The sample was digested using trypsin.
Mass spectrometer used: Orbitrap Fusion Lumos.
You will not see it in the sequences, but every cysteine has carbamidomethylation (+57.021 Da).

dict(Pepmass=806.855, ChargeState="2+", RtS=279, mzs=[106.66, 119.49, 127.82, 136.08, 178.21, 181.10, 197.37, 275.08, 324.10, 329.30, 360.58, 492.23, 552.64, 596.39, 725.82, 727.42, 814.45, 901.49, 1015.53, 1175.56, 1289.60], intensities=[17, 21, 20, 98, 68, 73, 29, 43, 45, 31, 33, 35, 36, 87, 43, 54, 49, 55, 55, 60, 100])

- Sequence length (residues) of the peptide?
  Number of residues: 13.

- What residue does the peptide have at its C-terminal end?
  Lysine (K).

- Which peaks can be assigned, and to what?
  596.39 (y5) | 727.42 (y6) | 814.45 (y7) | 901.49 (y8) | 1015.53 (y9) | 1175.56 (y10) | 1289.60 (y11) | 324.10 (b2) | 275.08 (internal CN) | 136.08 (immonium Y)

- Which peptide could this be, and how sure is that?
  YCNCNSSMPRPVK [0.99]

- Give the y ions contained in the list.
  y5, y6, y7, y8, y9, y10 and y11.